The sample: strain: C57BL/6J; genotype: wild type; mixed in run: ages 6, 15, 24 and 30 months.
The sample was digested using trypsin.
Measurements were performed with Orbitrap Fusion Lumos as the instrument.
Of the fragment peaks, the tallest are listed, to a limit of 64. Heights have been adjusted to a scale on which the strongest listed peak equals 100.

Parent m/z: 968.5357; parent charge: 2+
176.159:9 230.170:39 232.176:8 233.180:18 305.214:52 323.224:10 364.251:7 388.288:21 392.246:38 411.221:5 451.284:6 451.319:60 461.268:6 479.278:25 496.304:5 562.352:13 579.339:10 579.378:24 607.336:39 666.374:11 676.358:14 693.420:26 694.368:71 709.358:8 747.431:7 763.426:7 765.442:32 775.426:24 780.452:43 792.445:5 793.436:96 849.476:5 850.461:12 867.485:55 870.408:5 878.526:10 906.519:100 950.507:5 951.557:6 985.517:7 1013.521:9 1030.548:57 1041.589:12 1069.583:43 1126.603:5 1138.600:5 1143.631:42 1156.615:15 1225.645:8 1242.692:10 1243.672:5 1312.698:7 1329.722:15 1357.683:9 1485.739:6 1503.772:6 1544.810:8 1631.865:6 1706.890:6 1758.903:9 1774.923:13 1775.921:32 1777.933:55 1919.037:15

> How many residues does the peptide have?
Length: 12 residues.

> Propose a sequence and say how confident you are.
(+304.21)-SSQSVLYSSNQK(+304.21) 99%

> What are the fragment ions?
whole tag 305.214
a(1) 364.251
b(1) 392.246
a(2) 451.284
y(1) 451.319
b(2)-H2O 461.268
b(2) 479.278
y(2)-NH3 562.352
a(3) 579.339
y(2) 579.378
b(3) 607.336
a(4) 666.374
b(4)-H2O 676.358
y(3) 693.420
b(4) 694.368
y(4)-NH3 763.426
a(5) 765.442
b(5)-H2O 775.426
y(4) 780.452
b(5) 793.436
y(5)-H2O 849.476
y(5)-NH3 850.461
y(5) 867.485
a(6) 878.526
b(6) 906.519
y(6)-NH3 1013.521
y(6) 1030.548
a(7) 1041.589
b(7) 1069.583
y(7)-NH3 1126.603
b(8)-H2O 1138.600
y(7) 1143.631
b(8) 1156.615
b(9)-H2O 1225.645
y(8) 1242.692
y(9)-NH3 1312.698
y(9) 1329.722
b(10) 1357.683
b(11) 1485.739
y(11) 1544.810

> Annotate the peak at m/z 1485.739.
The peak at m/z 1485.739 is the ion b(11), which here means the first 11 residues (SSQSVLYSSNQ), charge 1+.

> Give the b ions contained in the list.
b1, b2, b3, b4, b5, b6, b7, b8, b10 and b11.

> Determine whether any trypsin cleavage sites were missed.
No, none.